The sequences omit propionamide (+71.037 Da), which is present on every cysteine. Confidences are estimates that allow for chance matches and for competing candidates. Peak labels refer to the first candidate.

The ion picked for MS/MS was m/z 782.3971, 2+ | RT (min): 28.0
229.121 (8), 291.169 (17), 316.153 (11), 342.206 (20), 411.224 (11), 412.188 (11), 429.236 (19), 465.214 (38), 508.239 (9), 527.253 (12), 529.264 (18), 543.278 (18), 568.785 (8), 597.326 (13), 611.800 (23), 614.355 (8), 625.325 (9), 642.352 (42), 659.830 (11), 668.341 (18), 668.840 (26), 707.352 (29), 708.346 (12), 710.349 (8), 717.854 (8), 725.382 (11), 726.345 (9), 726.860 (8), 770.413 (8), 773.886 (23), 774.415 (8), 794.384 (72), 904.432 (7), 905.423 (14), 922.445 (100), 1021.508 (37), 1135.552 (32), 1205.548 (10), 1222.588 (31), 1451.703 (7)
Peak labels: y3 at 291.169, y4 at 465.214, y5 at 707.352, y6 at 794.384, y7 at 922.445, y8 at 1021.508, y9 at 1135.552, y10 at 1222.588, y10^2 at 611.800, y11^2 at 668.341, b2 at 229.121, b3 at 342.206, b4 at 429.236, b5 at 543.278, b6 at 642.352, b7 at 770.413, y7-18 at 904.432, y7-17 at 905.423, y10-17 at 1205.548, y11-17^2 at 659.830, b4-18 at 411.224, b6-17 at 625.325, a6 at 614.355, prec-17^2 at 773.886, internal DLS at 316.153, y11^2 isotope at 668.840
Candidate: LDLSNVQSK(+114.04)CGSK (prob. 90%)
Formula: C63H110N20O24S | Calculated mass: 1562.7723 Da | Bond coverage: 9 of 12 | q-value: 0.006 | Species: Homo sapiens

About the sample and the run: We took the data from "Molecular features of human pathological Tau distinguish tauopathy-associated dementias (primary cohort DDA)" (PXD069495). The sample derives from Homo sapiens. Conditions of this sample: material: cerebral cortex; clinical group: Alzheimer disease; extract: sarkosyl-insoluble fraction. Digestion: trypsin. The measurements were made on timsTOF Pro.